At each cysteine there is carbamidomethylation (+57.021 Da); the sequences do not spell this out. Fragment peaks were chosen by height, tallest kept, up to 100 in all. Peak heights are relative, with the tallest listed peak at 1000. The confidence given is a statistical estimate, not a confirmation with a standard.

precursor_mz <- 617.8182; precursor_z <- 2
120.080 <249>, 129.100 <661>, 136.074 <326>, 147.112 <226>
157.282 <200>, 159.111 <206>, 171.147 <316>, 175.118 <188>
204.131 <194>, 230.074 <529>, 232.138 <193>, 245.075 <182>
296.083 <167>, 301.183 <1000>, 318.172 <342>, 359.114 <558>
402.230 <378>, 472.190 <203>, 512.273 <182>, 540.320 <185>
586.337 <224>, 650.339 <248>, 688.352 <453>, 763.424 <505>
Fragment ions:
y1	147.11
y2	204.13
y3	301.18
y4	402.23
y6	650.34
y7	763.42
b3	230.07
b4	359.11
y1-18	129.10
int. DE	245.08
imm(F)	120.08
Best candidate: GGDEIIFTTPGK 0.99
Molecular formula: C55H87N13O19 | Precursor error: -1.8 ppm | Matched intensity: 60% | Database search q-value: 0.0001 | Neutral mass: 1233.622 Da

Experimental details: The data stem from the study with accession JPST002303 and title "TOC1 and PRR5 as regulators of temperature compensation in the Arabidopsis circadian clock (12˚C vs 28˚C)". The sample under study is from Arabidopsis thaliana. The peptides result from digestion with trypsin. Which instrument and fragmentation? Orbitrap Exploris 480 and HCD.